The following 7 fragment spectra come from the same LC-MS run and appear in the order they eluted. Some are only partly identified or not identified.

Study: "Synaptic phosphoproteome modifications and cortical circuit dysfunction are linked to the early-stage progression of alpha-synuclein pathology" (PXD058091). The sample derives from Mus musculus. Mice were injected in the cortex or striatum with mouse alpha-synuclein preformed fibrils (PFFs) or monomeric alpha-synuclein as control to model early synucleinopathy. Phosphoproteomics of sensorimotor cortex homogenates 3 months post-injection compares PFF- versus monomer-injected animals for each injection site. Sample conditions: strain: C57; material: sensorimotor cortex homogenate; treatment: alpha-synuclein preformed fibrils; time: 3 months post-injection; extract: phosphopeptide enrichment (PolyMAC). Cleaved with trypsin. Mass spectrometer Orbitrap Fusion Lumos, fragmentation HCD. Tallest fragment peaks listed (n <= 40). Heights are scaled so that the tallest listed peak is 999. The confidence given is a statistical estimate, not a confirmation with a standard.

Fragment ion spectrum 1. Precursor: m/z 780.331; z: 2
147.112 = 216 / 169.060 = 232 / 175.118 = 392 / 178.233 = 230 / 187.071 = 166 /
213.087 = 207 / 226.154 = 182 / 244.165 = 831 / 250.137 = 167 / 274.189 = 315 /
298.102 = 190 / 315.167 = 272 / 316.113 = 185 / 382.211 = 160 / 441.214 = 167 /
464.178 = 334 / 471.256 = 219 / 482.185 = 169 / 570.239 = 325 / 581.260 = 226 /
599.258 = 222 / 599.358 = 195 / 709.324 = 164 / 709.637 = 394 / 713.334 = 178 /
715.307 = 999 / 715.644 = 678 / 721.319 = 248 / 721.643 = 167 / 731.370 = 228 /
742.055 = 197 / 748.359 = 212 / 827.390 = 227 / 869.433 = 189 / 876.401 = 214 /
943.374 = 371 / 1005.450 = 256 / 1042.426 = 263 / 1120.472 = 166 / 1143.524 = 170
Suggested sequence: EGETTVNTETSS(+79.97)PK
Probability: 75%
Next best: EGETTVNTETS(+79.97)SPK, 15%; EGETTVNTET(+79.97)SSPK, 5%
From protein: Serine/threonine-protein kinase WNK3 (Wnk3, Q80XP9)
Protein positions: 1028-1041
Identified fragments for the leading candidate:
147.112 = 216 = y1 / 169.060 = 232 = b2-18 / 175.118 = 392 = ? / 178.233 = 230 = ? / 187.071 = 166 = b2 /
213.087 = 207 = ? / 226.154 = 182 = y2-18 / 244.165 = 831 = y2 / 250.137 = 167 = ? / 274.189 = 315 = ? /
298.102 = 190 = b3-18 / 315.167 = 272 = internal TVN / 316.113 = 185 = b3 / 382.211 = 160 = ? / 441.214 = 167 = ? /
464.178 = 334 = ? / 471.256 = 219 = ? / 482.185 = 169 = ? / 570.239 = 325 = ? / 581.260 = 226 = ? /
599.258 = 222 = b6-18 / 599.358 = 195 = ? / 709.324 = 164 = ? / 709.637 = 394 = ? / 713.334 = 178 = ? /
715.307 = 999 = ? / 715.644 = 678 = ? / 721.319 = 248 = ? / 721.643 = 167 = ? / 731.370 = 228 = ? /
742.055 = 197 = ? / 748.359 = 212 = ? / 827.390 = 227 = ? / 869.433 = 189 = ? / 876.401 = 214 = ? /
943.374 = 371 = y8 / 1005.450 = 256 = ? / 1042.426 = 263 = ? / 1120.472 = 166 = ? / 1143.524 = 170 = ?

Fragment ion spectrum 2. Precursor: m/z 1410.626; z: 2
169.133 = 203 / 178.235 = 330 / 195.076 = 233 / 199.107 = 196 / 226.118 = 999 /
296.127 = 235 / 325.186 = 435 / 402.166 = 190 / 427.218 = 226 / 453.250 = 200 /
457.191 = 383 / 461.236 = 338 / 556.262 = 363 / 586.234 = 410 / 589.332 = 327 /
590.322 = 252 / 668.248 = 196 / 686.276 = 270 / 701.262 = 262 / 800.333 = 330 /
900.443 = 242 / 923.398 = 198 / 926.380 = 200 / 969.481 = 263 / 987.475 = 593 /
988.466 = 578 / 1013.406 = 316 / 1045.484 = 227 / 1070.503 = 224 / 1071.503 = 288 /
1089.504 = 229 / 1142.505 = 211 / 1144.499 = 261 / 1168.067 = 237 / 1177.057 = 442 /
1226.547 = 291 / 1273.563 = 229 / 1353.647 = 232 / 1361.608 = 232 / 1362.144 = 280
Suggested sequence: S(+79.97)HSESASPSALSSSPNNLSPTGWSQPK
Probability: 40%
Next best: SHSESASPSALSSS(+79.97)PNNLSPTGWSQPK, 5%
Identified fragments for the leading candidate:
169.133 = 203 = ? / 178.235 = 330 = ? / 195.076 = 233 = ? / 199.107 = 196 = ? / 226.118 = 999 = ? /
296.127 = 235 = ? / 325.186 = 435 = ? / 402.166 = 190 = ? / 427.218 = 226 = ? / 453.250 = 200 = ? /
457.191 = 383 = ? / 461.236 = 338 = ? / 556.262 = 363 = ? / 586.234 = 410 = ? / 589.332 = 327 = ? /
590.322 = 252 = ? / 668.248 = 196 = ? / 686.276 = 270 = ? / 701.262 = 262 = ? / 800.333 = 330 = ? /
900.443 = 242 = y8 / 923.398 = 198 = b10-98 / 926.380 = 200 = ? / 969.481 = 263 = y9-18 / 987.475 = 593 = y9 /
988.466 = 578 = ? / 1013.406 = 316 = ? / 1045.484 = 227 = ? / 1070.503 = 224 = ? / 1071.503 = 288 = ? /
1089.504 = 229 = ? / 1142.505 = 211 = ? / 1144.499 = 261 = ? / 1168.067 = 237 = ? / 1177.057 = 442 = ? /
1226.547 = 291 = ? / 1273.563 = 229 = ? / 1353.647 = 232 = ? / 1361.608 = 232 = ? / 1362.144 = 280 = ?

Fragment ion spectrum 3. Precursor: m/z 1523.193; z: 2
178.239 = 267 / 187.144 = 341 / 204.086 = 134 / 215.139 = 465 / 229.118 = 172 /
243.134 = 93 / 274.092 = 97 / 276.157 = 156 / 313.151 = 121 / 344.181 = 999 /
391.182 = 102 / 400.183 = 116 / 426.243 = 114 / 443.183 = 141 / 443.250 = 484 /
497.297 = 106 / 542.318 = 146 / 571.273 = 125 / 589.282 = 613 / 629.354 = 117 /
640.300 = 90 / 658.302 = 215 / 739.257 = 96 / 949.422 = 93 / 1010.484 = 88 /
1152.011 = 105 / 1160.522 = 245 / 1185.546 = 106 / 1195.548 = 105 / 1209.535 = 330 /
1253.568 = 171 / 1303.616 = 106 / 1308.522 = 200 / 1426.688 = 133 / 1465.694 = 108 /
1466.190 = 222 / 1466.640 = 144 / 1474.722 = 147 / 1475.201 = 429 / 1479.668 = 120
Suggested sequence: TLEVVSPSQSVTGSAGHTPYYQS(+79.97)PTDEK
Probability: 90%
Next best: nothing close
From protein: Microtubule-associated protein 1B (Map1b, P14873)
Protein positions: 1312-1339
Identified fragments:
178.239 = 267 = ? / 187.144 = 341 = a2 / 204.086 = 134 = ? / 215.139 = 465 = b2 / 229.118 = 172 = internal EV /
243.134 = 93 = internal LE / 274.092 = 97 = ? / 276.157 = 156 = y2 / 313.151 = 121 = internal PSQ / 344.181 = 999 = b3 /
391.182 = 102 = y3 / 400.183 = 116 = internal SPSQ / 426.243 = 114 = ? / 443.183 = 141 = ? / 443.250 = 484 = b4 /
497.297 = 106 = ? / 542.318 = 146 = b5 / 571.273 = 125 = y5-18 / 589.282 = 613 = y5 / 629.354 = 117 = b6 /
640.300 = 90 = ? / 658.302 = 215 = y6-98 / 739.257 = 96 = y6-17 / 949.422 = 93 = y8-98 / 1010.484 = 88 = ? /
1152.011 = 105 = ? / 1160.522 = 245 = ? / 1185.546 = 106 = ? / 1195.548 = 105 = ? / 1209.535 = 330 = y10-98 /
1253.568 = 171 = ? / 1303.616 = 106 = ? / 1308.522 = 200 = ? / 1426.688 = 133 = ? / 1465.694 = 108 = ? /
1466.190 = 222 = ? / 1466.640 = 144 = ? / 1474.722 = 147 = ? / 1475.201 = 429 = ? / 1479.668 = 120 = ?

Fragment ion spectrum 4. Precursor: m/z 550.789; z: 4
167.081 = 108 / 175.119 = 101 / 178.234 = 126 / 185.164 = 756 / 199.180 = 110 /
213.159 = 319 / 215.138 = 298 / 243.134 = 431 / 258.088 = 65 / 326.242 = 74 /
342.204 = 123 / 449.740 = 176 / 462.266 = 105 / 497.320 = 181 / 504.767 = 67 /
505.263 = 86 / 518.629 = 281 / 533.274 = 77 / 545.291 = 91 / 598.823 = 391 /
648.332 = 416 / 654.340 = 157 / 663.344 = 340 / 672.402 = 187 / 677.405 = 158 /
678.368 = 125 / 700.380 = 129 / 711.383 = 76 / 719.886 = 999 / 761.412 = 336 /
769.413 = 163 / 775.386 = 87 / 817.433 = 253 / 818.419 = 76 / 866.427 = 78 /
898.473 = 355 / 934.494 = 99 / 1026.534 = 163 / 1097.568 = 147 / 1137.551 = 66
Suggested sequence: IELLPSRPYVPC(+57.02)PT(+79.97)PPRK
Probability: 90%
Next best: nothing close
From protein: AT-rich interactive domain-containing protein 1A (Arid1a, A2BH40)
Protein positions: 1861-1878
Identified fragments:
167.081 = 108 = ? / 175.119 = 101 = ? / 178.234 = 126 = ? / 185.164 = 756 = ? / 199.180 = 110 = ? /
213.159 = 319 = ? / 215.138 = 298 = a2 / 243.134 = 431 = b2 / 258.088 = 65 = ? / 326.242 = 74 = ? /
342.204 = 123 = ? / 449.740 = 176 = ? / 462.266 = 105 = ? / 497.320 = 181 = y4 / 504.767 = 67 = ? /
505.263 = 86 = ? / 518.629 = 281 = ? / 533.274 = 77 = ? / 545.291 = 91 = ? / 598.823 = 391 = y10-98(2+) /
648.332 = 416 = ? / 654.340 = 157 = ? / 663.344 = 340 = ? / 672.402 = 187 = ? / 677.405 = 158 = y6-98 /
678.368 = 125 = ? / 700.380 = 129 = internal PSRPYV / 711.383 = 76 = ? / 719.886 = 999 = ? / 761.412 = 336 = ? /
769.413 = 163 = ? / 775.386 = 87 = y6 / 817.433 = 253 = y14-98(2+) / 818.419 = 76 = ? / 866.427 = 78 = y14(2+) /
898.473 = 355 = ? / 934.494 = 99 = y8-98 / 1026.534 = 163 = ? / 1097.568 = 147 = ? / 1137.551 = 66 = ?
Further peaks fit a co-eluting peptide: LVLEVAQHLGESTVR (3+), giving 175.119 is y1 | 213.159 is b2 | 326.242 is b3 | 462.266 is y4 | 648.332 is y6 | 761.412 is y7 | 898.473 is y8 | 1026.534 is y9 | 1097.568 is y10

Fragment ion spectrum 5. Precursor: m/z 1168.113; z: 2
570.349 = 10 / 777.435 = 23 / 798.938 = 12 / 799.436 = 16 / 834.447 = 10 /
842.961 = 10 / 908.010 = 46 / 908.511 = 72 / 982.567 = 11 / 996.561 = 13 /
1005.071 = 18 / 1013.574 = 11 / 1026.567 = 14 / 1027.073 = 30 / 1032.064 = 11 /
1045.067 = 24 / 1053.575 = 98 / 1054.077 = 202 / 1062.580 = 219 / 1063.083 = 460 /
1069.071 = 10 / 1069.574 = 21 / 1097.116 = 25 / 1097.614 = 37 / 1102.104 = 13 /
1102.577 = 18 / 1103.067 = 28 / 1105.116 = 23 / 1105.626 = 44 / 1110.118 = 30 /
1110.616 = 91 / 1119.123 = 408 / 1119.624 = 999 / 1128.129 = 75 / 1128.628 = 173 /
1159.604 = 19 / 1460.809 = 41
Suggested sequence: KGPAS(+79.97)PTRPAAPRPTEAPLLDL
Probability: 90%
Next best: nothing close
From protein: Isoform 6 of Dynamin-1 (Dnm1, P39053-6)
Protein positions: 843-864
Identified fragments:
570.349 = 10 = y5 / 777.435 = 23 = b8-98 / 798.938 = 12 = b16-98(2+) / 799.436 = 16 = b16-98(2+) isotope / 834.447 = 10 = b17-98(2+) /
842.961 = 10 = ? / 908.010 = 46 = y17(2+) / 908.511 = 72 = y17(2+) isotope / 982.567 = 11 = ? / 996.561 = 13 = ? /
1005.071 = 18 = ? / 1013.574 = 11 = ? / 1026.567 = 14 = y20-98(2+) / 1027.073 = 30 = y20-98(2+) isotope / 1032.064 = 11 = ? /
1045.067 = 24 = ? / 1053.575 = 98 = b21-98(2+) / 1054.077 = 202 = b21-98(2+) isotope / 1062.580 = 219 = ? / 1063.083 = 460 = ? /
1069.071 = 10 = ? / 1069.574 = 21 = ? / 1097.116 = 25 = ? / 1097.614 = 37 = ? / 1102.104 = 13 = ? /
1102.577 = 18 = ? / 1103.067 = 28 = ? / 1105.116 = 23 = ? / 1105.626 = 44 = ? / 1110.118 = 30 = ? /
1110.616 = 91 = ? / 1119.123 = 408 = precursor-98(2+) / 1119.624 = 999 = precursor-98(2+) isotope / 1128.129 = 75 = ? / 1128.628 = 173 = ? /
1159.604 = 19 = precursor-17(2+) / 1460.809 = 41 = y14

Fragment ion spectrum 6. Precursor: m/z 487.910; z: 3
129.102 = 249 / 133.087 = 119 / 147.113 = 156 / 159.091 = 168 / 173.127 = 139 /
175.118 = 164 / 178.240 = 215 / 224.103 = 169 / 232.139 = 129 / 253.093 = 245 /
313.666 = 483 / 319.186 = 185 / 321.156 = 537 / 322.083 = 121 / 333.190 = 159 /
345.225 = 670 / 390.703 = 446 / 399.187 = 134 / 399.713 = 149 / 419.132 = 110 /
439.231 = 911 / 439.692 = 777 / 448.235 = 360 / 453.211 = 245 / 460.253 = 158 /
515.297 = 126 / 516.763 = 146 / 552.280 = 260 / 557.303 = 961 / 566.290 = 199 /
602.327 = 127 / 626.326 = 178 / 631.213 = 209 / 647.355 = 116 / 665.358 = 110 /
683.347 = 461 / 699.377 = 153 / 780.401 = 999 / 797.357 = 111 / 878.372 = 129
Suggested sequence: LSIHDVPSS(+79.97)LWK
Probability: 75%
Next best: LSIHDVPS(+79.97)SLWK, 15%
From protein: Netrin receptor UNC5A (Unc5a, Q8K1S4)
Protein positions: 710-721
Identified fragments for the leading candidate:
129.102 = 249 = y1-18 / 133.087 = 119 = ? / 147.113 = 156 = y1 / 159.091 = 168 = immonium W / 173.127 = 139 = a2 /
175.118 = 164 = ? / 178.240 = 215 = ? / 224.103 = 169 = ? / 232.139 = 129 = ? / 253.093 = 245 = ? /
313.666 = 483 = ? / 319.186 = 185 = ? / 321.156 = 537 = ? / 322.083 = 121 = ? / 333.190 = 159 = y2 /
345.225 = 670 = ? / 390.703 = 446 = ? / 399.187 = 134 = y6(2+) / 399.713 = 149 = ? / 419.132 = 110 = ? /
439.231 = 911 = ? / 439.692 = 777 = ? / 448.235 = 360 = ? / 453.211 = 245 = ? / 460.253 = 158 = ? /
515.297 = 126 = y4-98 / 516.763 = 146 = ? / 552.280 = 260 = ? / 557.303 = 961 = ? / 566.290 = 199 = b5 /
602.327 = 127 = y5-98 / 626.326 = 178 = ? / 631.213 = 209 = ? / 647.355 = 116 = b6-18 / 665.358 = 110 = b6 /
683.347 = 461 = ? / 699.377 = 153 = y6-98 / 780.401 = 999 = ? / 797.357 = 111 = y6 / 878.372 = 129 = ?

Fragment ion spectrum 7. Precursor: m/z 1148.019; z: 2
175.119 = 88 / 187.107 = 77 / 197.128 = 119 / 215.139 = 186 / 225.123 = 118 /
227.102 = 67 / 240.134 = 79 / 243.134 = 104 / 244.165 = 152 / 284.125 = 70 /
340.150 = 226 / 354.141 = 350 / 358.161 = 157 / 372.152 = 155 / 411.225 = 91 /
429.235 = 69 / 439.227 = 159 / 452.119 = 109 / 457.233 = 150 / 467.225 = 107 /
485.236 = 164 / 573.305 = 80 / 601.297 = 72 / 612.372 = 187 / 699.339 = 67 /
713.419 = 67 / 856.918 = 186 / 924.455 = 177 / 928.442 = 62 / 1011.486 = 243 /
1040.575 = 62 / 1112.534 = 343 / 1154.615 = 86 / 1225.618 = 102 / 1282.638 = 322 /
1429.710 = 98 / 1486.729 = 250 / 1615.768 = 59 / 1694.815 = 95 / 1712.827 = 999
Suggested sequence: SS(+79.97)SQIPEGFGLTSGGSNYSLAR
Probability: 40%
Next best: S(+79.97)SSQIPEGFGLTSGGSNYSLAR, 35%; SSS(+79.97)QIPEGFGLTSGGSNYSLAR, 20%
From protein: WD repeat-containing protein 7 (Wdr7, Q920I9)
Protein positions: 1151-1172
Identified fragments for the leading candidate:
175.119 = 88 = y1 / 187.107 = 77 = ? / 197.128 = 119 = internal LT-18 / 215.139 = 186 = internal LT / 225.123 = 118 = ? /
227.102 = 67 = internal PE / 240.134 = 79 = ? / 243.134 = 104 = ? / 244.165 = 152 = ? / 284.125 = 70 = internal PEG /
340.150 = 226 = ? / 354.141 = 350 = ? / 358.161 = 157 = ? / 372.152 = 155 = b4-98 / 411.225 = 91 = ? /
429.235 = 69 = ? / 439.227 = 159 = ? / 452.119 = 109 = b4-18 / 457.233 = 150 = ? / 467.225 = 107 = ? /
485.236 = 164 = b5-98 / 573.305 = 80 = ? / 601.297 = 72 = internal PEGFGL / 612.372 = 187 = ? / 699.339 = 67 = ? /
713.419 = 67 = ? / 856.918 = 186 = y17(2+) / 924.455 = 177 = y9 / 928.442 = 62 = ? / 1011.486 = 243 = y10 /
1040.575 = 62 = ? / 1112.534 = 343 = y11 / 1154.615 = 86 = ? / 1225.618 = 102 = y12 / 1282.638 = 322 = y13 /
1429.710 = 98 = y14 / 1486.729 = 250 = y15 / 1615.768 = 59 = y16 / 1694.815 = 95 = y17-18 / 1712.827 = 999 = y17